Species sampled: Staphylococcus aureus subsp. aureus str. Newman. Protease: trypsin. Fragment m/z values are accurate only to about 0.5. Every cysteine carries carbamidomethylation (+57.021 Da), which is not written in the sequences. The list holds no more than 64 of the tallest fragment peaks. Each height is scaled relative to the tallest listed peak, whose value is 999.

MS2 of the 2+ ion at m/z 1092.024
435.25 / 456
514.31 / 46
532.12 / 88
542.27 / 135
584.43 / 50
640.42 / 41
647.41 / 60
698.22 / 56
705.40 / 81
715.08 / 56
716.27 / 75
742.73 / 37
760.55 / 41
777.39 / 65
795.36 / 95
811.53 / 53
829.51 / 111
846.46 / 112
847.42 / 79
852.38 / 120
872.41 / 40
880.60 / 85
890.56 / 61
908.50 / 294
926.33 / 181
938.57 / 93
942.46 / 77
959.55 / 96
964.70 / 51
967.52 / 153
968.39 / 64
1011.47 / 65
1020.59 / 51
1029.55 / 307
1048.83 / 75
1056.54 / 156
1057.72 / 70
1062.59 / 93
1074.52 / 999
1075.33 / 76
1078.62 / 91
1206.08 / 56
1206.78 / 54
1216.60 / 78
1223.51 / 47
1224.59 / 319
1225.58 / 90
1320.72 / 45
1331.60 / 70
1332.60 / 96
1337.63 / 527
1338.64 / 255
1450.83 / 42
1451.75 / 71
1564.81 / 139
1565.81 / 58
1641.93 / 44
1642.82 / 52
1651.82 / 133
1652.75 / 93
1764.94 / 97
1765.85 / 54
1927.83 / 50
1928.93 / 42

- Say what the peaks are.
    542.27 y6+
  705.40 y7+
  852.38 y8+
  967.52 y9+
  1224.59 y11+
  1337.63 y12+
  1564.81 y14+
  1651.82 y15+
  1764.94 y16+
  964.70 y17++
  532.12 b5+
  846.46 b8+
  959.55 b9+
  1216.60 b11+
  1331.60 b12+
  1641.93 b14+
  1320.72 y12-NH3+
  514.31 b5-H2O+
  716.27 b7-NH3+
  829.51 b8-NH3+
  942.46 b9-NH3+
  968.39 y9+ isotope
  1225.58 y11+ isotope
  1338.64 y12+ isotope
  1565.81 y14+ isotope
  1642.82 b14+ isotope
  1652.75 y15+ isotope
  1765.85 y16+ isotope

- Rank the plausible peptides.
  SPAYLSNILEQDFYGGGDTK[Label:13C(6)15N(2)]
ID confidence: 99%

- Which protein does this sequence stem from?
  CamS sex pheromone cAM373 (camS, A0A0H3KHJ9), residues 161 to 180.

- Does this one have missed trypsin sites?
  None present.

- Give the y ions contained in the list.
  y6, y7, y8, y9, y11, y12, y14, y15, y16 and y17.